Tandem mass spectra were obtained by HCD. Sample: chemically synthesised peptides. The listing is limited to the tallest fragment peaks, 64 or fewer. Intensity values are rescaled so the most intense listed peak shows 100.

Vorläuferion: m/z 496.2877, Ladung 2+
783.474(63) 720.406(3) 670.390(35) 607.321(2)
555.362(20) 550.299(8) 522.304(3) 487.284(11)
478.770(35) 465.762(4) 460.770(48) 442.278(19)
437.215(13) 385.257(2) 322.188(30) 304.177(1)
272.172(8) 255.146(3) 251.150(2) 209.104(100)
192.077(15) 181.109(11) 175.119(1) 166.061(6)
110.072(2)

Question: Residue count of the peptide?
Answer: The peptide has 9 residues.

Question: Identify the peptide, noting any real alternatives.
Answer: AHLDIGLPR
Confidence: 0.99

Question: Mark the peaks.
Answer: imm. H (110.072); y1 (175.119); a2 (181.109); b2 (209.104); int(HL) (251.150); y2-NH3 (255.146); y2 (272.172); b3-H2O (304.177); b3 (322.188); y3 (385.257); b4 (437.215); y4 (442.278); y8++ (460.770); prec-H2O++ (487.284); a5 (522.304); b5 (550.299); y5 (555.362); b6 (607.321); y6 (670.390); b7 (720.406); y7 (783.474)

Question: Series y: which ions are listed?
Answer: y1, y2, y3, y4, y5, y6, y7 and y8.

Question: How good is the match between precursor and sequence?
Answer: Using the theoretical m/z of 496.2878, one obtains an error of -0.2 ppm.

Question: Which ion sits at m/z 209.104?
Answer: The peak at m/z 209.104 is b2: the first 2 residues (AH), charge 1+.

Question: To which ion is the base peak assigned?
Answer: The ion at m/z 209.104 is b2, corresponding to the first 2 residues (AH), charge 1+.